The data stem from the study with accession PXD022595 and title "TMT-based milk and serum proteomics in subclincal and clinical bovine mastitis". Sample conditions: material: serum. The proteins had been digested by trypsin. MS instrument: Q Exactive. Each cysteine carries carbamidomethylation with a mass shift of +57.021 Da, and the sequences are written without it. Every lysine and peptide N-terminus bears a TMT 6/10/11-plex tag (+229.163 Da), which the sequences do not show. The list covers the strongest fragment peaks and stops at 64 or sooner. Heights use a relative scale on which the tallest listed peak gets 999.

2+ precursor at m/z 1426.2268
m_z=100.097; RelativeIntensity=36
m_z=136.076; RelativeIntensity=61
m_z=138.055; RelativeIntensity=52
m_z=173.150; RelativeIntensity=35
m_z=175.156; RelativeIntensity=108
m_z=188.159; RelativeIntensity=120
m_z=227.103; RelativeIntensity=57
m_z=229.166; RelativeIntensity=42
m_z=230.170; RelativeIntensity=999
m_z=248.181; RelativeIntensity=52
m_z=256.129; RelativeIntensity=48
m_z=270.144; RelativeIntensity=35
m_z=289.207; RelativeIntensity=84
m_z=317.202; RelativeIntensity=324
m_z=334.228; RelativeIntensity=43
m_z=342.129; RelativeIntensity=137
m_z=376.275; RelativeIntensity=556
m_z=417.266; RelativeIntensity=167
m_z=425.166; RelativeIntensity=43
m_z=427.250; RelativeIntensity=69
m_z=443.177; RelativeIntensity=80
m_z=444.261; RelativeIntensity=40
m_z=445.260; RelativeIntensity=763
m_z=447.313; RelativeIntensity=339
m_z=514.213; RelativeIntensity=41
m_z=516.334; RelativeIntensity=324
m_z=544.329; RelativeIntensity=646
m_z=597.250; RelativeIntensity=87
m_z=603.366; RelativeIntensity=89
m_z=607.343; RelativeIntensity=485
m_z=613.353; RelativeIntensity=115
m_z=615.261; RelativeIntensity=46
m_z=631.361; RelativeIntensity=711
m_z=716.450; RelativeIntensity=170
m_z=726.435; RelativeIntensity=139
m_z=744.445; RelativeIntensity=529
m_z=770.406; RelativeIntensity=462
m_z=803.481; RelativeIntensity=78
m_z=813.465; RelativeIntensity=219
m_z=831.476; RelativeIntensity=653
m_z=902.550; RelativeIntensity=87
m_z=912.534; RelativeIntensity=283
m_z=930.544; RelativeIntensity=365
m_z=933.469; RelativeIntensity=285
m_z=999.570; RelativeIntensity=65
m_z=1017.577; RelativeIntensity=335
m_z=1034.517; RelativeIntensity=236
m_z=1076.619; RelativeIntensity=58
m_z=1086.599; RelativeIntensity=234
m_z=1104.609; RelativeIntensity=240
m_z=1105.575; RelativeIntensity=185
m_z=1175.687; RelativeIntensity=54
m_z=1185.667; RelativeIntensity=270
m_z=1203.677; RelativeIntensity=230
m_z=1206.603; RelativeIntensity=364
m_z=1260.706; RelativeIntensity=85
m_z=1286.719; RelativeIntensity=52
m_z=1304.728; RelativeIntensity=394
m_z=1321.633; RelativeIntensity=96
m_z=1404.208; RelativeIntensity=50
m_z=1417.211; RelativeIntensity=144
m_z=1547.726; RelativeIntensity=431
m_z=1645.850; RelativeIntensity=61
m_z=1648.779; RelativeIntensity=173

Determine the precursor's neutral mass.
A neutral mass of 2850.439 Da follows from (m/z − 1.00728) × 2.

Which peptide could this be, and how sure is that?
SQVSLSVSSVTPEDTATYYCAK
Est. probability: 0.99
Not ruled out: none in contention

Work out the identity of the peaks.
{"y1 +K": 376.275, "y2 +A": 447.313, "y3 +C": 607.343, "y4 +Y": 770.406, "y5 +Y": 933.469, "y6 +T": 1034.517, "y8 +TA": 1206.603, "y9 +D": 1321.633, "y11 +PE": 1547.726, "y12 +T": 1648.779, "b1 +S": 317.202, "b2 +Q": 445.260, "b3 +V": 544.329, "b4 +S": 631.361, "b5 +L": 744.445, "b6 +S": 831.476, "b7 +V": 930.544, "b8 +S": 1017.577, "b9 +S": 1104.609, "b10 +V": 1203.677, "b11 +T": 1304.728, "b14 +PED": 1645.850, "b2-H2O": 427.250, "b4-H2O": 613.353, "b5-H2O": 726.435, "b6-H2O": 813.465, "b7-H2O": 912.534, "b8-H2O": 999.570, "b9-H2O": 1086.599, "b10-H2O": 1185.667, "b11-H2O": 1286.719, "a1": 289.207, "a2": 417.266, "a3": 516.334, "a4": 603.366, "a5": 716.450, "a6": 803.481, "a7": 902.550, "a9": 1076.619, "a10": 1175.687, "prec-H2O 2+": 1417.211, "internal PE": 227.103, "internal PED": 342.129, "internal TPED": 443.177, "internal PEDTA": 514.213, "internal PEDTAT": 615.261, "imm Y": 136.076, "intact tag": 230.170}

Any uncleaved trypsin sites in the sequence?
The peptide contains none.

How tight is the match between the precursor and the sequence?
Theoretical m/z = 1426.2254, thus error = +1.0 ppm.

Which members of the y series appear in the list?
y1, y2, y3, y4, y5, y6, y8, y9, y11 and y12.

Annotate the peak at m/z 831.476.
That's b6 at m/z 831.476, in other words the first 6 residues (SQVSLS), charge 1+.